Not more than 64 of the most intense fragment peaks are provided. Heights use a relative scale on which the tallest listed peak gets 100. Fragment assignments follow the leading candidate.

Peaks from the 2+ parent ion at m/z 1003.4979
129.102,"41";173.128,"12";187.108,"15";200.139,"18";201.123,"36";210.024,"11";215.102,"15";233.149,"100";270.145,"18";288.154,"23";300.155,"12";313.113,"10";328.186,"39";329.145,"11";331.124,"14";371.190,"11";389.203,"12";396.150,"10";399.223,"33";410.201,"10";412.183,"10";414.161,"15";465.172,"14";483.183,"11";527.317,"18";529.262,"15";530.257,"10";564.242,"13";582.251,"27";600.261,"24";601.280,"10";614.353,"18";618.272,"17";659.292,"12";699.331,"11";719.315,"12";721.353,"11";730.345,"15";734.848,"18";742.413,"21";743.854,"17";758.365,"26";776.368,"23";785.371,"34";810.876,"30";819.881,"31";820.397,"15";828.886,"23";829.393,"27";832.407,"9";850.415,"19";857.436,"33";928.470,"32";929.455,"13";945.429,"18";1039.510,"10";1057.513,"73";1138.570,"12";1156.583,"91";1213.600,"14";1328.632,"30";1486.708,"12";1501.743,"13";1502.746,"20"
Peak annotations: 233.149 -> y2, 850.415 -> y9, 215.102 -> b2, 328.186 -> b3, 399.223 -> b4, 527.317 -> b5, 614.353 -> b6, 742.413 -> b7, 857.436 -> b8, 928.470 -> b9, 1057.513 -> b10, 529.262 -> b10(2+), 1156.583 -> b11, 1213.600 -> b12, 1328.632 -> b13, 1486.708 -> b15, 743.854 -> b15(2+), 832.407 -> y9-H2O, 1039.510 -> b10-H2O, 1138.570 -> b11-H2O, 734.848 -> b15-H2O(2+), 785.371 -> b16-H2O(2+), 828.886 -> b17-H2O(2+), 187.108 -> a2, 173.128 -> int. VT-CO, 200.139 -> int. AK, 201.123 -> int. VT, 270.145 -> int. TSV-H2O, 288.154 -> int. TSV, 300.155 -> int. DIA, 313.113 -> int. SQD-H2O, 329.145 -> int. VGDG, 331.124 -> int. SQD, 389.203 -> int. TTSV, 829.393 -> b17-H2O(2+) M+1
ID: VDIAKSQDAEVGDGTTSVTL, probability 0.99
Elemental formula: C83H140N22O35
Monoisotopic mass: 2004.9851 Da
Intensity explained: 65%
Bonds covered: 14 of 19
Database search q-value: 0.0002
Protein: T-complex protein 1 subunit eta (CCT7, Q99832)
Residues: 80-99
Protein's organism: Homo sapiens
Precursor neutral mass: 2004.981 Da
Residues the ladder does not order: V1-D2, G14-T15, T16-V18, T19-L20

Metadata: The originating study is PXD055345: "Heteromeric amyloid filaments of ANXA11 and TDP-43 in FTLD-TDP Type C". This one is from Homo sapiens. The sample: material: prefrontal cortex, sarkosyl-insoluble filament extract; clinical group: FTLD-TDP type C; extract: sarkosyl-insoluble, chymotrypsin digest; fraction: 1. Peptides were produced with chymotrypsin as the protease. Instrument = Q Exactive Plus; fragmentation = HCD.